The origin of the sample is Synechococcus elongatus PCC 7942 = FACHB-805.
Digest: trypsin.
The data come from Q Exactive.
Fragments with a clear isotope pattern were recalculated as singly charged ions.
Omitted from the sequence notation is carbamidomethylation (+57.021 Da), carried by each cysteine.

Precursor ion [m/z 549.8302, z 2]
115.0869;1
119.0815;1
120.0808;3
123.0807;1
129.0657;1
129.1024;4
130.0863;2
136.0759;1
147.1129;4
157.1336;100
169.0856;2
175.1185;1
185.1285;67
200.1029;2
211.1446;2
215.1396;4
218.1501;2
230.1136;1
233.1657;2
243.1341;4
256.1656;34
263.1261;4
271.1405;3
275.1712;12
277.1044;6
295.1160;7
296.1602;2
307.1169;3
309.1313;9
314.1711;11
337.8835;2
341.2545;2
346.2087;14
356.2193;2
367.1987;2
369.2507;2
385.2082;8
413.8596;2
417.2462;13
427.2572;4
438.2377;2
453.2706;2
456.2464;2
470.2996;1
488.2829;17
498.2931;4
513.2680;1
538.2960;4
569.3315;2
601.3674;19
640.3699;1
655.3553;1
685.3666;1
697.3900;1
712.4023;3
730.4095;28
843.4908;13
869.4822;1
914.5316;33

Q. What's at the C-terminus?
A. Lysine, written K.

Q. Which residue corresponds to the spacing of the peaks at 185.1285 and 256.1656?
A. Taking the difference yields 71.0371, in agreement with alanine (A), residue mass 71.0371.

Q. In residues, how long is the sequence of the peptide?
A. Length: 12 residues.

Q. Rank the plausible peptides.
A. AIALELAAAGAK, 0.99

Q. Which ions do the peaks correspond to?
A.
- int AG, 129.07
- y(1)-H2O, 129.10
- y(1)-NH3, 130.09
- y(1), 147.11
- a(2), 157.13
- b(2), 185.13
- int AAG, 200.10
- int LE-CO, 215.14
- y(2), 218.15
- int LE, 243.13
- b(3), 256.17
- int AAAG, 271.14
- y(3), 275.17
- int ALE-H2O, 296.16
- int ALE, 314.17
- a(4), 341.25
- y(4), 346.21
- int LEL, 356.22
- b(4), 369.25
- int ELAA, 385.21
- y(5), 417.25
- int IALE, 427.26
- a(5), 470.30
- y(6), 488.28
- b(5), 498.29
- y(7), 601.37
- y(8)-H2O, 712.40
- y(8), 730.41
- y(9), 843.49
- y(10), 914.53